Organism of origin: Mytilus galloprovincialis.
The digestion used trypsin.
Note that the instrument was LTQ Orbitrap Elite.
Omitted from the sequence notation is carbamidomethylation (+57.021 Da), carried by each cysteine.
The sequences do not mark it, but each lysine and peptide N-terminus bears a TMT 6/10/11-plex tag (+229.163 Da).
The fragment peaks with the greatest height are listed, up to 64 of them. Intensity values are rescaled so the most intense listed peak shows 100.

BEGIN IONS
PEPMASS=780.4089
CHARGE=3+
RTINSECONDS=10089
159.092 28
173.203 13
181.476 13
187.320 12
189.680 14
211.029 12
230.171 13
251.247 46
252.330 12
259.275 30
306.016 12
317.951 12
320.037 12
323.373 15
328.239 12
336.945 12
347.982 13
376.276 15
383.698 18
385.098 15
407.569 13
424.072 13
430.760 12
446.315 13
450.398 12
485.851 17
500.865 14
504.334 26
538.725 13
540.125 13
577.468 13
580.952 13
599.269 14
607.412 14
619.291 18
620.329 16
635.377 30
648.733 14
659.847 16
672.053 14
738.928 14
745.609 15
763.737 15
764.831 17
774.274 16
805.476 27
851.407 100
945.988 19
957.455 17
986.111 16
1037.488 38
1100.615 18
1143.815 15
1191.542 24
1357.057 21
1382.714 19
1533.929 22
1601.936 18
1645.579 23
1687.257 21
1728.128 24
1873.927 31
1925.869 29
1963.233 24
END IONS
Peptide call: GDTNYAWPTAEVAVMGAK [0.90]
Modifications: only the fixed ones
Elemental formula: C99[13C]8H165N23[15N]2O31S
Precursor mass error: +0.7 ppm
Intensity explained: 23%
Neutral mass: 2338.205 Da
Residues the ladder does not order: G1-A6, P8-V12, A13-V14, G16-A17
Identified fragments: 159.092 [immonium W], 230.171 [tag ion], 376.276 [y1], 504.334 [y3], 635.377 [y4], 805.476 [y6], 851.407 [b6], 1037.488 [b7]